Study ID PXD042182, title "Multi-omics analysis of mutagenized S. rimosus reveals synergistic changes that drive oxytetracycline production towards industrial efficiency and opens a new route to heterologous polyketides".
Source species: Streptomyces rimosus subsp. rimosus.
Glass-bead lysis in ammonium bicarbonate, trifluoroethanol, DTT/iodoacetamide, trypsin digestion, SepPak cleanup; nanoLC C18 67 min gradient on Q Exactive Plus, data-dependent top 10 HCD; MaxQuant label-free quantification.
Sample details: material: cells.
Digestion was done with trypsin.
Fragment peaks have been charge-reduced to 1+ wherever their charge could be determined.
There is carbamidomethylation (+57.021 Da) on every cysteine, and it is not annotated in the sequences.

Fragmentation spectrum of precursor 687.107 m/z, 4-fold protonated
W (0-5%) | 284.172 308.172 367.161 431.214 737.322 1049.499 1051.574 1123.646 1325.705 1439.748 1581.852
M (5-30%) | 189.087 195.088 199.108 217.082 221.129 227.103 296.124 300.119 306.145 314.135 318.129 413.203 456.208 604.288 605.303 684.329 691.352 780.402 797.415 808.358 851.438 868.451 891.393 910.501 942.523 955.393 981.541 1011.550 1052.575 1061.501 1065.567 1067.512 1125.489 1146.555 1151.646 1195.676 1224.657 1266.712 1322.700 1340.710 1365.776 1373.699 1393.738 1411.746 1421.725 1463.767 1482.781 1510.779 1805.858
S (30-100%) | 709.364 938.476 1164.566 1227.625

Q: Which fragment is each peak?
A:
- y2, 284.172
- y6, 709.364
- y7, 780.402
- y8, 851.438
- y9, 938.476
- y10, 1067.512
- y11, 1164.566
- b2, 217.082
- b3, 318.129
- b4, 431.214
- b11, 1227.625
- b12, 1340.710
- b13, 1411.746
- b14, 1482.781
- b15, 1581.852
- y6-H2O, 691.352
- y10-H2O, 1049.499
- y11-H2O, 1146.555
- b3-H2O, 300.119
- b4-H2O, 413.203
- b7-H2O, 797.415
- b13-H2O, 1393.738
- a2, 189.087
- int. PT, 199.108
- int. PE, 227.103
- int. PES-H2O, 296.124
- int. PES, 314.135
- int. PESAA, 456.208

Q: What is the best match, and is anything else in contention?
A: TDTLIDRPTVDLAAVPESAAPAEQHK
ID confidence: firm, 98%

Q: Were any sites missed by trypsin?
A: Zero missed sites.

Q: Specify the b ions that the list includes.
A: b2, b3, b4, b11, b12, b13, b14 and b15.

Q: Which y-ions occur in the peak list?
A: y2, y6, y7, y8, y9, y10 and y11.

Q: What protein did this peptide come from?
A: Diadenosine tetraphosphatase (SRIMR7_19365, A0ABY3Z436), residues 52 to 77.